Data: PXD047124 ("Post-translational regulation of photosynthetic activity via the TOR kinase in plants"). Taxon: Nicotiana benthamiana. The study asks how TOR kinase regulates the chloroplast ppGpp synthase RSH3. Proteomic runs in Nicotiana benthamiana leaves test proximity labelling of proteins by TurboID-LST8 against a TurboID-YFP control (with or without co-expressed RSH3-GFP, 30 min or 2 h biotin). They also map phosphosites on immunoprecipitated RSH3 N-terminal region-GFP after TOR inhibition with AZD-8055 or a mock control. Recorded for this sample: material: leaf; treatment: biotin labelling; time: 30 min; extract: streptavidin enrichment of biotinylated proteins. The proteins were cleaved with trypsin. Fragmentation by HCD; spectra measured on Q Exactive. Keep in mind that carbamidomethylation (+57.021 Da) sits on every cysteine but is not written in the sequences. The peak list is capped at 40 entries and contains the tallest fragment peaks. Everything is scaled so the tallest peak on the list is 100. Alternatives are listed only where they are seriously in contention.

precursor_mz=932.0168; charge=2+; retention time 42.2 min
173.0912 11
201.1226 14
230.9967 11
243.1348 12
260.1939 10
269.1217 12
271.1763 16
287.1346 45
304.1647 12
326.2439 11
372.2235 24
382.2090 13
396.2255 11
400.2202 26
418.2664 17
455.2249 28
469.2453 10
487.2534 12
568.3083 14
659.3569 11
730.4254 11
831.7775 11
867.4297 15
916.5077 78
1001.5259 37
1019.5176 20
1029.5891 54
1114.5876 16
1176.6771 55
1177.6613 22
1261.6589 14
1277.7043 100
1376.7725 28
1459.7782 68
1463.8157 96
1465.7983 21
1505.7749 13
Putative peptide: TAGGISVTFLGENVVTGLK 0.99
Molecular formula: C83H139N21O27
Precursor mass error: +2.2 ppm
Matched intensity: 63%
Bond coverage: 10 of 18
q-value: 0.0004
Measured neutral mass: 1862.019 Da
Order not fixed by the main ion series: T1-A2, G11-V15, T16-G17, L18-K19
Assigned peaks:
y12: 1277.7043
y14: 1463.8157
y9: 916.5077
y11: 1176.6771
y10: 1029.5891
b4: 287.1346
y13: 1376.7725
b5: 400.2202
a5: 372.2235
y4: 418.2664
b7-H2O: 568.3083
int(IS): 201.1226
b5-H2O: 382.2090
b4-H2O: 269.1217
b6: 487.2534
b2: 173.0912
y2: 260.1939
b6-H2O: 469.2453